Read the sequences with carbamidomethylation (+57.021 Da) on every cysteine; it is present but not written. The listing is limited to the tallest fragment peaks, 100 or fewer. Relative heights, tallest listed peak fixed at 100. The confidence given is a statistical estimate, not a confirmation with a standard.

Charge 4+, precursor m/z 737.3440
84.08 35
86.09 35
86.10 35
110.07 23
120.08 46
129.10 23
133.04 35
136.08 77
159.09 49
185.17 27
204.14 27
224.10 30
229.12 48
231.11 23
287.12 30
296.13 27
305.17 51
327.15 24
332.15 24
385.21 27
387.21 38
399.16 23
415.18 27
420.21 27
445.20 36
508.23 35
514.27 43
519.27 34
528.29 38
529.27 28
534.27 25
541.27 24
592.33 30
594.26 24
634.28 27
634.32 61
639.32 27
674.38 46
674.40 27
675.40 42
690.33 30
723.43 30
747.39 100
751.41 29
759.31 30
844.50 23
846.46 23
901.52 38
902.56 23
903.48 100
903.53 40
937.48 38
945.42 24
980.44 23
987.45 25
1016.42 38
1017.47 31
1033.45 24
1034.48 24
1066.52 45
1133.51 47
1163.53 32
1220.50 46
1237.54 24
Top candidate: QESFFHWAFGVTEPGCYGVIDVDTGK - good
Mass error: +4.7 ppm
Share of listed intensity explained: 37%
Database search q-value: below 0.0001
Protein: Xaa-Pro dipeptidase (PEPD, P12955)
Species: Homo sapiens
Measured neutral mass: 2945.347 Da
Explained peaks: {"84.08": "imm K-NH3", "86.10": "imm L/I", "110.07": "imm H", "120.08": "imm F", "129.10": "y1-H2O", "133.04": "imm C(cam)", "136.08": "imm Y", "159.09": "imm W", "204.14": "y2", "420.21": "y4", "508.23": "b8-H2O²⁺", "519.27": "y5", "747.39": "y7", "759.31": "b6-NH3", "846.46": "y8", "903.48": "y9", "1016.42": "b8-NH3", "1033.45": "b8", "1220.50": "b10-NH3", "1237.54": "b10"}

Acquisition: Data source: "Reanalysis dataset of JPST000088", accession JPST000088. The sample was obtained from Homo sapiens. Protease used: trypsin. Source instrument: TripleTOF 5600.